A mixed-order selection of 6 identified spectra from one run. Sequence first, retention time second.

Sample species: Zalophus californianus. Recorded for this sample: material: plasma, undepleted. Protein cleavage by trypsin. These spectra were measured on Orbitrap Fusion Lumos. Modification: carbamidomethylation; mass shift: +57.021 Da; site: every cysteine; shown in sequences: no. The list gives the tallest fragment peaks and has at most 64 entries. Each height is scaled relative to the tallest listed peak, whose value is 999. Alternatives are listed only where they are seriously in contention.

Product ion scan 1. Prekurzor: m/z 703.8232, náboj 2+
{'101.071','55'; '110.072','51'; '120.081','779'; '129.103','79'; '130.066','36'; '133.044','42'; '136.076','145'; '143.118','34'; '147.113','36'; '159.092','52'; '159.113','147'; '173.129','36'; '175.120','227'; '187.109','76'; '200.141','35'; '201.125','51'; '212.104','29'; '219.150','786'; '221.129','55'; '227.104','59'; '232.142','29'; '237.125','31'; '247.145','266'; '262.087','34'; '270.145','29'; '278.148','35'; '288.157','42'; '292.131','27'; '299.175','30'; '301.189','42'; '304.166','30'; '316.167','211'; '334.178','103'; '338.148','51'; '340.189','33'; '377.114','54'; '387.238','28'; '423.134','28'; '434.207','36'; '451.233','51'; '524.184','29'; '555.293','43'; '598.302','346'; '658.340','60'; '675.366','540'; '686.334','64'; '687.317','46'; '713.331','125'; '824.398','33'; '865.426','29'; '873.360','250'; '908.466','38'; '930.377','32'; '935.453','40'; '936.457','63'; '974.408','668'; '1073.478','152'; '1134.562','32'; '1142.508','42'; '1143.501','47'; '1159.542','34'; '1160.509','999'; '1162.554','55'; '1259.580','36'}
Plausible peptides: {"FVSVTCDFFER": "99%"}
Interpreted peaks:
{'101.071','55' (unknown); '110.072','51' (unknown); '120.081','779' (imm. F); '129.103','79' (unknown); '130.066','36' (unknown); '133.044','42' (imm. C(cam)); '136.076','145' (unknown); '143.118','34' (unknown); '147.113','36' (unknown); '159.092','52' (unknown); '159.113','147' (VS-CO internal); '173.129','36' (VT-CO internal); '175.120','227' (y1+); '187.109','76' (VS internal); '200.141','35' (unknown); '201.125','51' (VT internal); '212.104','29' (unknown); '219.150','786' (a2+); '221.129','55' (unknown); '227.104','59' (unknown); '232.142','29' (unknown); '237.125','31' (unknown); '247.145','266' (b2+); '262.087','34' (TC internal); '270.145','29' (SVT-H2O internal); '278.148','35' (unknown); '288.157','42' (SVT internal); '292.131','27' (unknown); '299.175','30' (unknown); '301.189','42' (unknown); '304.166','30' (y2+); '316.167','211' (b3-H2O+); '334.178','103' (b3+); '338.148','51' (unknown); '340.189','33' (unknown); '377.114','54' (TCD internal); '387.238','28' (unknown); '423.134','28' (CDF internal); '434.207','36' (y3-NH3+); '451.233','51' (y3+); '524.184','29' (TCDF internal); '555.293','43' (unknown); '598.302','346' (y4+); '658.340','60' (unknown); '675.366','540' (unknown); '686.334','64' (unknown); '687.317','46' (unknown); '713.331','125' (y5+); '824.398','33' (unknown); '865.426','29' (unknown); '873.360','250' (y6+); '908.466','38' (unknown); '930.377','32' (unknown); '935.453','40' (unknown); '936.457','63' (unknown); '974.408','668' (y7+); '1073.478','152' (y8+); '1134.562','32' (unknown); '1142.508','42' (y9-H2O+); '1143.501','47' (unknown); '1159.542','34' (unknown); '1160.509','999' (y9+); '1162.554','55' (unknown); '1259.580','36' (y10+)}
RT: 63.8 min

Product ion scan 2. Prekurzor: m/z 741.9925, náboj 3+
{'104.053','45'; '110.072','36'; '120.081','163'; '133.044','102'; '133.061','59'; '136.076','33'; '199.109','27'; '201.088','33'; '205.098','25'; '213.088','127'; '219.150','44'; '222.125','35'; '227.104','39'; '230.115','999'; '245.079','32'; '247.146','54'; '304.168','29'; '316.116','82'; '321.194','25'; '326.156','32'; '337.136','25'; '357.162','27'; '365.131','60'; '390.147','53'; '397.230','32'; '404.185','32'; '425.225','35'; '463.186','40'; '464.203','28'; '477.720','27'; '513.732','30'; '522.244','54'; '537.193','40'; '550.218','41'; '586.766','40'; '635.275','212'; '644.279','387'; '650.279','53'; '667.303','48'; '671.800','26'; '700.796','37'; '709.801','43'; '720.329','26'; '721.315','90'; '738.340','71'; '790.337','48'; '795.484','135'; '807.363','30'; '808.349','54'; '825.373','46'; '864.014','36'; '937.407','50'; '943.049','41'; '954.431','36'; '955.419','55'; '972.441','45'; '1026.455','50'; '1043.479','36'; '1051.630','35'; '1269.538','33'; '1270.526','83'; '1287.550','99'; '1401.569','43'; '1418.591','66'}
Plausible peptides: {"QCQHLASFAEDMIVFGCPN": "99%"}
Interpreted peaks:
{'104.053','45' (imm. M); '110.072','36' (imm. H); '120.081','163' (imm. F); '133.044','102' (imm. C(cam)); '133.061','59' (y1+); '136.076','33' (unknown); '199.109','27' (unknown); '201.088','33' (AE internal); '205.098','25' (FG internal); '213.088','127' (y2-NH3+); '219.150','44' (VF-CO internal); '222.125','35' (unknown); '227.104','39' (unknown); '230.115','999' (y2+); '245.079','32' (ED internal); '247.146','54' (VF internal); '304.168','29' (VFG internal); '316.116','82' (AED internal); '321.194','25' (unknown); '326.156','32' (unknown); '337.136','25' (unknown); '357.162','27' (unknown); '365.131','60' (FGC internal); '390.147','53' (y3+); '397.230','32' (unknown); '404.185','32' (b7-H2O++); '425.225','35' (unknown); '463.186','40' (FAED internal); '464.203','28' (VFGC internal); '477.720','27' (b8-H2O++); '513.732','30' (b9-NH3++); '522.244','54' (b9++); '537.193','40' (b4-NH3+); '550.218','41' (unknown); '586.766','40' (b10++); '635.275','212' (b11-H2O++); '644.279','387' (b11++); '650.279','53' (b5-NH3+); '667.303','48' (b5+); '671.800','26' (unknown); '700.796','37' (b12-H2O++); '709.801','43' (b12++); '720.329','26' (b6-H2O+); '721.315','90' (b6-NH3+); '738.340','71' (b6+); '790.337','48' (unknown); '795.484','135' (unknown); '807.363','30' (b7-H2O+); '808.349','54' (b7-NH3+); '825.373','46' (b7+); '864.014','36' (unknown); '937.407','50' (unknown); '943.049','41' (unknown); '954.431','36' (b8-H2O+); '955.419','55' (b8-NH3+); '972.441','45' (b8+); '1026.455','50' (b9-NH3+); '1043.479','36' (b9+); '1051.630','35' (unknown); '1269.538','33' (b11-H2O+); '1270.526','83' (b11-NH3+); '1287.550','99' (b11+); '1401.569','43' (b12-NH3+); '1418.591','66' (b12+)}
RT: 70.7 min

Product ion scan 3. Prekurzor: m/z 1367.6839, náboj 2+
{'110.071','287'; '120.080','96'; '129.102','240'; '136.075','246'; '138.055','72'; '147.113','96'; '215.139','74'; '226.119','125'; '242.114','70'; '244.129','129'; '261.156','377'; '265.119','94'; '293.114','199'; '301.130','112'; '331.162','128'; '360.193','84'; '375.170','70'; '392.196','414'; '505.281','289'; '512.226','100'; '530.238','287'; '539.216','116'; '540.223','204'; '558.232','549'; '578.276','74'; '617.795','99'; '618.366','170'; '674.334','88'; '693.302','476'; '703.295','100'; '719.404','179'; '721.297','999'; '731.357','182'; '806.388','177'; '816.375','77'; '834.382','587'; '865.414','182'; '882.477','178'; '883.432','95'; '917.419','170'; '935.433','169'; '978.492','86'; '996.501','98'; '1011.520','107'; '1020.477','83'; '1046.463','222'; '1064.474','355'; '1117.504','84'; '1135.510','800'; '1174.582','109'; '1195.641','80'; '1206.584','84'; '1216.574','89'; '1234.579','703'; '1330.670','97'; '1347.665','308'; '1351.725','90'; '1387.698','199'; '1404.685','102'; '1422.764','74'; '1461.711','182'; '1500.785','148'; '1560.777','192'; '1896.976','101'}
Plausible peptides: {"DFGTHYITEAVLGGVYEYTLIMNK": "90%"}
Interpreted peaks:
{'110.071','287' (imm. H); '120.080','96' (imm. F); '129.102','240' (y1-H2O+); '136.075','246' (imm. Y); '138.055','72' (unknown); '147.113','96' (y1+); '215.139','74' (IT internal); '226.119','125' (unknown); '242.114','70' (unknown); '244.129','129' (y2-NH3+); '261.156','377' (y2+); '265.119','94' (YT internal); '293.114','199' (YE internal); '301.130','112' (HY internal); '331.162','128' (unknown); '360.193','84' (unknown); '375.170','70' (y3-NH3+); '392.196','414' (y3+); '505.281','289' (y4+); '512.226','100' (unknown); '530.238','287' (a5+); '539.216','116' (unknown); '540.223','204' (b5-H2O+); '558.232','549' (b5+); '578.276','74' (unknown); '617.795','99' (unknown); '618.366','170' (y5+); '674.334','88' (b12++); '693.302','476' (a6+); '703.295','100' (unknown); '719.404','179' (unknown); '721.297','999' (b6+); '731.357','182' (b14++); '806.388','177' (a7+); '816.375','77' (b7-H2O+); '834.382','587' (b7+); '865.414','182' (unknown); '882.477','178' (y7+); '883.432','95' (unknown); '917.419','170' (b8-H2O+); '935.433','169' (b8+); '978.492','86' (unknown); '996.501','98' (unknown); '1011.520','107' (y8+); '1020.477','83' (unknown); '1046.463','222' (b9-H2O+); '1064.474','355' (b9+); '1117.504','84' (b10-H2O+); '1135.510','800' (b10+); '1174.582','109' (y9+); '1195.641','80' (unknown); '1206.584','84' (a11+); '1216.574','89' (b11-H2O+); '1234.579','703' (b11+); '1330.670','97' (y11+); '1347.665','308' (b12+); '1351.725','90' (unknown); '1387.698','199' (y12+); '1404.685','102' (b13+); '1422.764','74' (unknown); '1461.711','182' (b14+); '1500.785','148' (y13+); '1560.777','192' (b15+); '1896.976','101' (unknown)}
RT: 77.6 min

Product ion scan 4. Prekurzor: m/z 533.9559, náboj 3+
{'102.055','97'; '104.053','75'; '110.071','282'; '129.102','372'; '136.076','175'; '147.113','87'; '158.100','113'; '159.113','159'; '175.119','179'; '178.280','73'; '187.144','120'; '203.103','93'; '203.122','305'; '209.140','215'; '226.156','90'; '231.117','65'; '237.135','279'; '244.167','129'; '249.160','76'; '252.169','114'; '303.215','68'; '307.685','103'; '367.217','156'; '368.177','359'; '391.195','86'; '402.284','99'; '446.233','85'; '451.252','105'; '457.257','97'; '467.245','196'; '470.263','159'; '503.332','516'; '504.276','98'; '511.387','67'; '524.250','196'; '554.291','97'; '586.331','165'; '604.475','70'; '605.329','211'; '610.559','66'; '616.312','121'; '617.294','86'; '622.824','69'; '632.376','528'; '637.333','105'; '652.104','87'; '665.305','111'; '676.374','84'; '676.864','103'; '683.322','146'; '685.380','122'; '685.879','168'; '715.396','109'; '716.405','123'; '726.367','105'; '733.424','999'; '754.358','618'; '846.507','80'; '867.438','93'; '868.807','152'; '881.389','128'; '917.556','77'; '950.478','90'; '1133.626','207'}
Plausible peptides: {"MVHVSEALTETVRK": "99%"}
Interpreted peaks:
{'102.055','97' (imm. E); '104.053','75' (imm. M); '110.071','282' (imm. H); '129.102','372' (y1-H2O+); '136.076','175' (unknown); '147.113','87' (y1+); '158.100','113' (unknown); '159.113','159' (unknown); '175.119','179' (unknown); '178.280','73' (unknown); '187.144','120' (unknown); '203.103','93' (unknown); '203.122','305' (a2+); '209.140','215' (VH-CO internal); '226.156','90' (unknown); '231.117','65' (b2+); '237.135','279' (VH internal); '244.167','129' (unknown); '249.160','76' (unknown); '252.169','114' (y4++); '303.215','68' (y2+); '307.685','103' (y5-H2O++); '367.217','156' (y6++); '368.177','359' (b3+); '391.195','86' (unknown); '402.284','99' (y3+); '446.233','85' (unknown); '451.252','105' (unknown); '457.257','97' (y12+++); '467.245','196' (b4+); '470.263','159' (unknown); '503.332','516' (y4+); '504.276','98' (unknown); '511.387','67' (unknown); '524.250','196' (unknown); '554.291','97' (unknown); '586.331','165' (unknown); '604.475','70' (unknown); '605.329','211' (unknown); '610.559','66' (unknown); '616.312','121' (unknown); '617.294','86' (unknown); '622.824','69' (unknown); '632.376','528' (y5+); '637.333','105' (unknown); '652.104','87' (unknown); '665.305','111' (b6-H2O+); '676.374','84' (y12-H2O++); '676.864','103' (y12-NH3++); '683.322','146' (b6+); '685.380','122' (y12++); '685.879','168' (y12++ iso1); '715.396','109' (unknown); '716.405','123' (unknown); '726.367','105' (a7+); '733.424','999' (y6+); '754.358','618' (b7+); '846.507','80' (y7+); '867.438','93' (b8+); '868.807','152' (unknown); '881.389','128' (unknown); '917.556','77' (unknown); '950.478','90' (b9-H2O+); '1133.626','207' (y10+)}
RT: 37.2 min

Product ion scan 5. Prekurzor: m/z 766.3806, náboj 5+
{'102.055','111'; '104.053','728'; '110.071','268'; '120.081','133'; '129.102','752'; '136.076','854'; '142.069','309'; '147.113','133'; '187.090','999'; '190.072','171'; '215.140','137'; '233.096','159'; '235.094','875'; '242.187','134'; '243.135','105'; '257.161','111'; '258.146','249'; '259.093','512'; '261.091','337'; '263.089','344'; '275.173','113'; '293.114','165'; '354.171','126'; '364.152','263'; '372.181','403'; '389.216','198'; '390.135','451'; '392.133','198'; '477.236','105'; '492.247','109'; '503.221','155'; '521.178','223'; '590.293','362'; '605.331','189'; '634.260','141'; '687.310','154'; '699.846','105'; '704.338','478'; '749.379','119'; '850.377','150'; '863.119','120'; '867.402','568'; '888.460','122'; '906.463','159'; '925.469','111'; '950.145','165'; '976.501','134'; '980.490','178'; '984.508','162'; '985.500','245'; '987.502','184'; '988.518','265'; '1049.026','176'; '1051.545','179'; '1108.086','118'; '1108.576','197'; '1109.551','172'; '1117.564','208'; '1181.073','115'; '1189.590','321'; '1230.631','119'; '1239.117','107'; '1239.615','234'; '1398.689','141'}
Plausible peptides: {"MMEEIIKYEALVGSHESNIRFLQEIYNSNNQK": "99%"}
Interpreted peaks:
{'102.055','111' (imm. E); '104.053','728' (imm. M); '110.071','268' (imm. H); '120.081','133' (imm. F); '129.102','752' (y1-H2O+); '136.076','854' (imm. Y); '142.069','309' (unknown); '147.113','133' (y1+); '187.090','999' (unknown); '190.072','171' (unknown); '215.140','137' (EI-CO internal); '233.096','159' (ME-CO internal); '235.094','875' (a2+); '242.187','134' (IK internal); '243.135','105' (EI internal); '257.161','111' (y2-H2O+); '258.146','249' (y2-NH3+); '259.093','512' (EE internal); '261.091','337' (ME internal); '263.089','344' (b2+); '275.173','113' (y2+); '293.114','165' (YE internal); '354.171','126' (EEI-H2O internal); '364.152','263' (YEA internal); '372.181','403' (EEI internal); '389.216','198' (y3+); '390.135','451' (MEE internal); '392.133','198' (b3+); '477.236','105' (YEAL internal); '492.247','109' (KYEA internal); '503.221','155' (MEEI internal); '521.178','223' (b4+); '590.293','362' (y5+); '605.331','189' (unknown); '634.260','141' (b5+); '687.310','154' (y6-NH3+); '699.846','105' (unknown); '704.338','478' (y6+); '749.379','119' (y12++); '850.377','150' (y7-NH3+); '863.119','120' (unknown); '867.402','568' (y7+); '888.460','122' (unknown); '906.463','159' (unknown); '925.469','111' (unknown); '950.145','165' (b24+++); '976.501','134' (unknown); '980.490','178' (y8+); '984.508','162' (y16++); '985.500','245' (unknown); '987.502','184' (unknown); '988.518','265' (unknown); '1049.026','176' (y17++); '1051.545','179' (unknown); '1108.086','118' (unknown); '1108.576','197' (unknown); '1109.551','172' (unknown); '1117.564','208' (y18++); '1181.073','115' (y20-NH3++); '1189.590','321' (y20++); '1230.631','119' (b21-H2O++); '1239.117','107' (y21++); '1239.615','234' (b21++); '1398.689','141' (unknown)}
RT: 69.8 min

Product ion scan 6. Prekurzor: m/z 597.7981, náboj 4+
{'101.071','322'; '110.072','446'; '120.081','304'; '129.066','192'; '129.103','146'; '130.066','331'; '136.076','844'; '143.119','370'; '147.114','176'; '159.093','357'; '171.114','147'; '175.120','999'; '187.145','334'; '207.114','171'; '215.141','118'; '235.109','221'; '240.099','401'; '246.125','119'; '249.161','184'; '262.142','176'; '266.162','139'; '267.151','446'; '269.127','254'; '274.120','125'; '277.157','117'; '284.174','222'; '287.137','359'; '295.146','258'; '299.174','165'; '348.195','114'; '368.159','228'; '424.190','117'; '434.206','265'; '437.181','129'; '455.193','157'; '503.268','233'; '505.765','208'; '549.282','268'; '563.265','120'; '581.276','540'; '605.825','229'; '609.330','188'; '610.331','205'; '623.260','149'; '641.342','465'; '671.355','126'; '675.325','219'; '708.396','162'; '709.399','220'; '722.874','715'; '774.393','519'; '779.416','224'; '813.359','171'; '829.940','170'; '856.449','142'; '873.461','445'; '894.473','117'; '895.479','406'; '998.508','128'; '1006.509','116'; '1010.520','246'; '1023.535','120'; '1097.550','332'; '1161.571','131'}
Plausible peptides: {"EQQSWATLYALSHVVNNYHK": "99%"}
Interpreted peaks:
{'101.071','322' (imm. Q); '110.072','446' (imm. H); '120.081','304' (unknown); '129.066','192' (unknown); '129.103','146' (y1-H2O+); '130.066','331' (unknown); '136.076','844' (imm. Y); '143.119','370' (unknown); '147.114','176' (y1+); '159.093','357' (imm. W); '171.114','147' (unknown); '175.120','999' (unknown); '187.145','334' (TL-CO internal); '207.114','171' (YA-CO internal); '215.141','118' (TL internal); '235.109','221' (YA internal); '240.099','401' (b2-H2O+); '246.125','119' (SW-CO internal); '249.161','184' (LY-CO internal); '262.142','176' (unknown); '266.162','139' (y2-H2O+); '267.151','446' (unknown); '269.127','254' (unknown); '274.120','125' (SW internal); '277.157','117' (LY internal); '284.174','222' (y2+); '287.137','359' (unknown); '295.146','258' (unknown); '299.174','165' (unknown); '348.195','114' (LYA internal); '368.159','228' (b3-H2O+); '424.190','117' (unknown); '434.206','265' (unknown); '437.181','129' (unknown); '455.193','157' (b4-H2O+); '503.268','233' (unknown); '505.765','208' (y8++); '549.282','268' (y9++); '563.265','120' (unknown); '581.276','540' (unknown); '605.825','229' (y10++); '609.330','188' (unknown); '610.331','205' (unknown); '623.260','149' (unknown); '641.342','465' (y11++); '671.355','126' (unknown); '675.325','219' (y5+); '708.396','162' (unknown); '709.399','220' (unknown); '722.874','715' (y12++); '774.393','519' (y6+); '779.416','224' (y13++); '813.359','171' (b7-H2O+); '829.940','170' (y14++); '856.449','142' (y15-H2O++); '873.461','445' (y7+); '894.473','117' (unknown); '895.479','406' (unknown); '998.508','128' (unknown); '1006.509','116' (unknown); '1010.520','246' (y8+); '1023.535','120' (unknown); '1097.550','332' (y9+); '1161.571','131' (unknown)}
RT: 62.7 min